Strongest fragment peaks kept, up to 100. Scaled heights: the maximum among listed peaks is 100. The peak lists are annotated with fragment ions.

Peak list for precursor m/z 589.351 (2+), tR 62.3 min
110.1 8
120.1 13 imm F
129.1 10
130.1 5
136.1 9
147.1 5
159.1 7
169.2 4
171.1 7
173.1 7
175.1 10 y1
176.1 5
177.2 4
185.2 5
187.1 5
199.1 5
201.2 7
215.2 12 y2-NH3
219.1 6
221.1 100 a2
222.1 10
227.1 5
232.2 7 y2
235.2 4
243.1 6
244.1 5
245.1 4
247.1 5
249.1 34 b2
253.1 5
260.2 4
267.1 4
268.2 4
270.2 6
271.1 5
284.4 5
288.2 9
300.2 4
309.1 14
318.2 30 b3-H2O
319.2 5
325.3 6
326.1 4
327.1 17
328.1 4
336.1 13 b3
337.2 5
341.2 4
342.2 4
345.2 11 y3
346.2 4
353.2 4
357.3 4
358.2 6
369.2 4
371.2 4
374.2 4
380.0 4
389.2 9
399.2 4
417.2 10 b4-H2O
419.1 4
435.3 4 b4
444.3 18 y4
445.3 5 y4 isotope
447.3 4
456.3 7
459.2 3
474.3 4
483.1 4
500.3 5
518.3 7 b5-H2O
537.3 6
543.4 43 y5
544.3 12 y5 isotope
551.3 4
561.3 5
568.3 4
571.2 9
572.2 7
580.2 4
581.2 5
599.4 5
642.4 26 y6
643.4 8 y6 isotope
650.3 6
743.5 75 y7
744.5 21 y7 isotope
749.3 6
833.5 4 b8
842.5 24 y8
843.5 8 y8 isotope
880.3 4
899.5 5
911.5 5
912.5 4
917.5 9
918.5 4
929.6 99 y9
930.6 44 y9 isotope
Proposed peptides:
  TFSVTVVVIGR - very high
Calculated mass: 1176.6867 Da
Matched intensity: 61%
Cleavages seen: 9 of 10
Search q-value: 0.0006
Protein: Titin (TTN, Q8WZ42)
Residues: 29657-29667
Taxon: Homo sapiens
Precursor neutral mass: 1176.687 Da
Order taken from the database: T1-F2

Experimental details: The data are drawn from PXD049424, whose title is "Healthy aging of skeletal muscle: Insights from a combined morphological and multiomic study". The sample analysed here came from Homo sapiens. Peptides were generated by digestion with trypsin. The fragmentation method was HCD, and the measurements were made on Orbitrap Fusion Lumos. Fragment masses are of low resolution, good to about 0.5 m/z.